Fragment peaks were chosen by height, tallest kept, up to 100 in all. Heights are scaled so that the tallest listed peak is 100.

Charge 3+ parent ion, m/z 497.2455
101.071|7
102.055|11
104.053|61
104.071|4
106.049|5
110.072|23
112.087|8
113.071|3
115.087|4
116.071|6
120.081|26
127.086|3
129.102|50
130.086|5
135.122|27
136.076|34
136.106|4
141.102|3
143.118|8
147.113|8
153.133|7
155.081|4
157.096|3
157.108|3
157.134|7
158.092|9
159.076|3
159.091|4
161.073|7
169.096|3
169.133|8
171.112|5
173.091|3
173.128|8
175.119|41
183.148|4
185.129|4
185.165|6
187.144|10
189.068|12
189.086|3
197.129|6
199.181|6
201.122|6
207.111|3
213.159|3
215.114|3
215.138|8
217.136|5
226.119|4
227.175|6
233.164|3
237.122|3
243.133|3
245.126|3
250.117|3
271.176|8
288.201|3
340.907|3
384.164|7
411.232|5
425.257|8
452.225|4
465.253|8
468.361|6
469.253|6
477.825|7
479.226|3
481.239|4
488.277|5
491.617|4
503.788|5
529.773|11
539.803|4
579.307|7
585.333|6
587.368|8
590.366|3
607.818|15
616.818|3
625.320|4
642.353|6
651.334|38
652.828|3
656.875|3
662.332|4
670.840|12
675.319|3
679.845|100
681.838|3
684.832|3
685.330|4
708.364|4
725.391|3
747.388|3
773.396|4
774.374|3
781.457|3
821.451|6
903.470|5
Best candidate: MGSGVERMGPAIER
Confidence: 98%
Elemental formula: C60H104N20O20S2; Monoisotopic mass: 1488.7177 Da; Error: -2.0 ppm; Explained intensity: 42%; From protein: Heterogeneous nuclear ribonucleoprotein M (HNRNPM, P52272); Protein's organism: Homo sapiens
Peaks accounted for:
679.85 y(13)^2
104.05 immonium M
175.12 y(1)
651.33 y(12)^2
607.82 y(11)^2
670.84 y(13)-18^2
189.07 b(2)
529.77 y(9)^2
102.06 immonium E
158.09 y(1)-17
465.25 y(8)^2
112.09 immonium R-17
579.31 y(10)^2
161.07 a(2)
642.35 y(6)
585.33 y(5)
488.28 y(4)
226.12 internal GPA
773.40 y(7)
157.11 y(1)-18

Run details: The biological material was derived from Homo sapiens. Digestion enzyme: trypsin. Fragmentation = HCD.